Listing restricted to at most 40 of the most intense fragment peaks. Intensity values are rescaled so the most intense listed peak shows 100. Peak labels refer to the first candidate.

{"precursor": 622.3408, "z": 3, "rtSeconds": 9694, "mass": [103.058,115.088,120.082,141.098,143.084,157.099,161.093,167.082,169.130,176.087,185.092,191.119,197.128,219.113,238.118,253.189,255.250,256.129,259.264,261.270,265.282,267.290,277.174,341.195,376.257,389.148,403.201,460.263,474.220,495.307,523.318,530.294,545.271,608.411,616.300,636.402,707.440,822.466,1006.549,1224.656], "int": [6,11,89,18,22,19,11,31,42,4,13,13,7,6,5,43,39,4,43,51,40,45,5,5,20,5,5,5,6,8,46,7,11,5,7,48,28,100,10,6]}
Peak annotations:
| m/z | ion |
|---|---|
| 161.093 | y2 |
| 523.318 | b2 |
| 636.402 | b3 |
| 707.440 | b4 |
| 822.466 | b5 |
| 1006.549 | b7 |
| 1224.656 | b9 |
| 608.411 | a3 |
| 167.082 | internal-PS-H2O |
| 185.092 | internal-PS |
| 191.119 | internal-AF-CO |
| 197.128 | internal-PV |
| 219.113 | internal-AF |
| 238.118 | internal-PSA-H2O |
| 256.129 | internal-PSA |
| 545.271 | internal-PSAFAA |
| 120.082 | Imm-F |
Top hit: [+304.2071]-AFLADPSAFAAAAPVAA
ID confidence: high, 99%
PTMs: a TMTpro tag on the N-terminus; Chemical formula: C81[13C]7H134N18[15N]2O24; Mass error: -2.7 ppm; Precursor neutral mass: 1864.001 Da; Specificity: one end was not made by the enzyme; Residues the ladder does not order: A1-F2, P6-S7, A8-F9, A10-V15

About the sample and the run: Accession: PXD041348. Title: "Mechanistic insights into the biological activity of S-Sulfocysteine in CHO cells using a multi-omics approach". Origin (species): Cricetulus griseus. Experimental condition: run type: fraction series; strain: CHO-K1 GS; material: cells; extract: tryptic peptides, high pH reversed-phase fraction; fraction: fraction 3. The digesting enzyme was trypsin. MS/MS acquired on timsTOF Pro.